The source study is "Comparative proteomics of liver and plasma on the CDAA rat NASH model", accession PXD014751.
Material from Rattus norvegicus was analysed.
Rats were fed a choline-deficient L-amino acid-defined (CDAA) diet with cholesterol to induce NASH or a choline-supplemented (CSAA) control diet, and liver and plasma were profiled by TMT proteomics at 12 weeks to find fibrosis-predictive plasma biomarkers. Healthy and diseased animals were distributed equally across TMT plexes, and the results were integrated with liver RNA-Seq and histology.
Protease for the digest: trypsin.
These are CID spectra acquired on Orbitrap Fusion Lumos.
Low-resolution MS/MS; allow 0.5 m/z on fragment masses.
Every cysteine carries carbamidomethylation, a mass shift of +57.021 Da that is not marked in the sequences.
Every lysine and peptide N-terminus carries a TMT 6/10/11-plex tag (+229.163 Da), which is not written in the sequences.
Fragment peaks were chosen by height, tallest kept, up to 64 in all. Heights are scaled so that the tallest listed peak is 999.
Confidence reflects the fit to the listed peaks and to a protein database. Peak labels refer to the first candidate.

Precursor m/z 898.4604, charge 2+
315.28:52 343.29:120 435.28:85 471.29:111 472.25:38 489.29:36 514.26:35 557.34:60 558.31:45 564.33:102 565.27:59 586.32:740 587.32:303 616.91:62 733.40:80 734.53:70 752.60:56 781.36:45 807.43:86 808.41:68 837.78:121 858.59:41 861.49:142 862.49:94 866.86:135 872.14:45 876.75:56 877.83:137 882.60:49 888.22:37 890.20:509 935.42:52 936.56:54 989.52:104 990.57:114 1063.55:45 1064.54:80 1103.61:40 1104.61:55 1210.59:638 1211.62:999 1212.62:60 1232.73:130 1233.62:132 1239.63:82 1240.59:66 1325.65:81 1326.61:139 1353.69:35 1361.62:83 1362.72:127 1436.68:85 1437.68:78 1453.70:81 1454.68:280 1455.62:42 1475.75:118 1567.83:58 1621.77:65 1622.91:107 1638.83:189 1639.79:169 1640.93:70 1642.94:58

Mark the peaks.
[(315.28, "a(1)"), (343.29, "b(1)"), (435.28, "y(3)"), (471.29, "b(2)"), (472.25, "b(2) isotope"), (564.33, "y(4)"), (586.32, "b(3)"), (587.32, "b(3) isotope"), (733.40, "b(4)"), (807.43, "y(6)"), (861.49, "b(5)"), (862.49, "b(5) isotope"), (935.42, "y(7)"), (989.52, "b(6)"), (1063.55, "y(8)"), (1103.61, "b(7)"), (1210.59, "y(9)"), (1232.73, "b(8)"), (1325.65, "y(10)"), (1361.62, "b(9)"), (1436.68, "y(11)-NH3"), (1437.68, "y(11)-NH3 isotope"), (1453.70, "y(11)"), (1621.77, "b(11)")]

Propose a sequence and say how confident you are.
IQDFQQNEELFR (99%)

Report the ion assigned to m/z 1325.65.
The ion observed at m/z 1325.65 is y(10). It represents the last 10 residues (DFQQNEELFR), charge 1+.

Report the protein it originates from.
Phytanoyl-CoA dioxygenase, peroxisomal (Phyh, P57093), residues 121 to 132.